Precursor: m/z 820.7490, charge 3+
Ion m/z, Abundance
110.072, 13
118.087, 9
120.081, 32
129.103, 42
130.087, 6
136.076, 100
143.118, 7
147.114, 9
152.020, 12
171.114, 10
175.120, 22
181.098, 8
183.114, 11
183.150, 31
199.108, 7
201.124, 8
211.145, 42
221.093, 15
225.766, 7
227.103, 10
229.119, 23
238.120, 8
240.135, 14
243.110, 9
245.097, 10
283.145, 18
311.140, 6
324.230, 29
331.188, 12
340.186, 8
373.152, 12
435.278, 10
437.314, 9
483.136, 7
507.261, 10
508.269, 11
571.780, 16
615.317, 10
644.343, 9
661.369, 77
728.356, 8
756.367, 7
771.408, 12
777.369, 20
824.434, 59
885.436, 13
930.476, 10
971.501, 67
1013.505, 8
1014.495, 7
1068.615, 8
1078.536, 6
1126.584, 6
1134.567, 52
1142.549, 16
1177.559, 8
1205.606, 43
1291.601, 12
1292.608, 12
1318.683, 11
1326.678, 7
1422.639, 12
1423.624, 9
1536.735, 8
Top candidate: KEPM[Oxidation]IGVNQELAYFYPELFR (highly likely, 90%); else KEP[Oxidation]MIGVNQELAYFYPELFR (less likely, 5%)
Positional isomers that this scan does not fully resolve.
Modified residues: oxidation on M4
Molecular formula: C115H170N26O32S
Theoretical neutral mass: 2459.2195 Da
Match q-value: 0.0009
Protein: Alpha-S1-casein (CSN1S1, P02662)
Protein positions: 147-166
Protein's organism: Bos taurus
Stretches of unproven order: K1-I5, G6-V7, N8-Q9, P16-E17, L18-F19
Explained peaks (top candidate):
136.076 imm. Y
661.369 y(5)
971.501 y(7)
824.434 y(6)
1134.567 y(8)
1205.606 y(9)
120.081 imm. F
175.120 y(1)
283.145 internal-YF-CO
1142.549 b(10)
571.780 b(10)++
240.135 b(2)-H2O
331.188 y(5)++
771.408 b(7)
1318.683 y(10)
507.261 b(9)++
171.114 internal-IG
615.317 b(5)
245.097 internal-PM[Oxidation]
227.103 internal-EP
435.278 y(3)
644.343 y(5)-NH3
243.110 b(4)-NH3++
340.186 internal-PEL
1013.505 b(9)
143.118 internal-IG-CO
1326.678 b(12)
199.108 internal-EP-CO
311.140 internal-YF

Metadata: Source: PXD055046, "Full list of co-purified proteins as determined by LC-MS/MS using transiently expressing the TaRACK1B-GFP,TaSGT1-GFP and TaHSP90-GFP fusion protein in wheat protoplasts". The sample comes from Triticum aestivum. GFP-tagged wheat proteins TaRACK1B, TaSGT1 and TaHSP90 were transiently expressed in wheat protoplasts and immunoprecipitated to identify their co-purifying interacting proteins by LC-MS/MS. Each run holds the pull-down of one bait protein. Protoplasts harvested 16 h after transfection, lysed, immunoprecipitated on beads, glycine elution; SDS lysis, overnight trypsin digestion, C18 desalting; nanoLC (Easy nLC) Q Exactive LC-MS/MS, data-dependent acquisition. Recorded for this sample: material: protoplasts; genotype: transient expression of TaSGT1-GFP; treatment: bait TaSGT1-GFP; time: 16 h after transfection; extract: immunoprecipitation eluate. Enzymatic digestion was performed using trypsin. For these spectra the fragmentation method was HCD.